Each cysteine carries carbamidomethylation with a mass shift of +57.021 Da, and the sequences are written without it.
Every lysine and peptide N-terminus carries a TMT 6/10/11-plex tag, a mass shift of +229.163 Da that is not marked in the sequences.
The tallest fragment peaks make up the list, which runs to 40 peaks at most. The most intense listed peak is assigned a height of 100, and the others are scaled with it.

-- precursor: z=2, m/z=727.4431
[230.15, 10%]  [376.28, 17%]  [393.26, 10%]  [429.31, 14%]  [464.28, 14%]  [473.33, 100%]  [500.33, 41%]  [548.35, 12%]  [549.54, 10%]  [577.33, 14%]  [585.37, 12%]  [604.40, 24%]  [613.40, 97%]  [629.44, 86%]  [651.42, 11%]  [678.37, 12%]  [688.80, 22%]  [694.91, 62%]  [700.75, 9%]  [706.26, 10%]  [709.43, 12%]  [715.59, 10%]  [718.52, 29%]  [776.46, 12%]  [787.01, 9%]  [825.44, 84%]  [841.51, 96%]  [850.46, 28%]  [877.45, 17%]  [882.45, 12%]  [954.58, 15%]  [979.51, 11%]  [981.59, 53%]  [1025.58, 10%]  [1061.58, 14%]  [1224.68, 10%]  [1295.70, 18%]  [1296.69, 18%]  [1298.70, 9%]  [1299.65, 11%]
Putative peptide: AQALPN[Deamidated]GVPK
Confidence in the match: secure, 99%
Competing matches: none close
Elemental formula: C60[13C]8H114N14[15N]2O18
Mass error: +0.7 ppm
Bond coverage: 8 of 9
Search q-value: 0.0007
Species: Homo sapiens
Precursor neutral mass: 1452.872 Da
Assignments:
473.33	y2+
613.40	b4+
841.51	y6+
629.44	y4+
825.44	b6+
981.59	b8+
500.33	b3+
718.52	precursor-H2O++
376.28	y1+
954.58	y7+
577.33	y9++
1061.58	b9-NH3+
429.31	b2+
882.45	b7+
585.37	a4+
1025.58	y8+

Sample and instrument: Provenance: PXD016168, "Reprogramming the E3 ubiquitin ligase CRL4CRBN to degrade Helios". Organism(s): Homo sapiens. Sample details: run type: fraction series; strain: Jurkat; material: cells; health: T-cell acute lymphoblastic leukemia cell line; time: 4 hours; tmt channels: vehicle (DMSO) x3, ALV1 1 µM, ALV2 1 µM; fraction: 4. Protein digestion was performed with trypsin. The fragmentation method was CID, and the measurements were made on Orbitrap Fusion Lumos. MS2 resolution: low (0.5 m/z tolerance).